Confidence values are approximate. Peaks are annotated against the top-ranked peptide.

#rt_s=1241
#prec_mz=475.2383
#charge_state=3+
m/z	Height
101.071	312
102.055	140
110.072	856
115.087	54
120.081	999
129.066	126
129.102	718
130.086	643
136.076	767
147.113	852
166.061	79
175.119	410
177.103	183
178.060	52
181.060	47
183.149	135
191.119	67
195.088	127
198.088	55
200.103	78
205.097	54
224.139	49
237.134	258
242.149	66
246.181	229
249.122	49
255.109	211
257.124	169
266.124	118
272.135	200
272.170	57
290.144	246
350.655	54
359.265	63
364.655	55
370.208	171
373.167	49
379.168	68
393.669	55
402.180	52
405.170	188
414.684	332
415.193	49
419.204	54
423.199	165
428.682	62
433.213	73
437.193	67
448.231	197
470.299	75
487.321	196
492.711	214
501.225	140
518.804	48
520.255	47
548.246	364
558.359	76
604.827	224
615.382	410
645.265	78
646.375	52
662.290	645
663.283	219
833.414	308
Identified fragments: 120.081 -> Imm-F; 147.113 -> y1; 129.102 -> y1-H2O; 662.290 -> b5; 130.086 -> y1-NH3; 615.382 -> y6; 548.246 -> b4; 101.071 -> Imm-Q; 246.181 -> y2; 255.109 -> b2-NH3; 272.135 -> b2; 487.321 -> y4; 405.170 -> b6(2+); 370.208 -> GAQL internal; 257.124 -> GAQ internal; 102.055 -> Imm-E; 129.066 -> GA internal; 645.265 -> b5-NH3; 200.103 -> AQ internal; 558.359 -> y5; 470.299 -> y4-NH3; 242.149 -> QL internal; 359.265 -> y3; 419.204 -> b3; 402.180 -> b3-NH3; 520.255 -> a4
Match: DRFENM[Oxidation]GAQLVK
Estimated probability: 99%
Other contenders: none
Chemical formula: C60H98N18O20S
Explained intensity: 54%
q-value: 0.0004

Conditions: The proteins had been digested by trypsin. The data come from Q Exactive.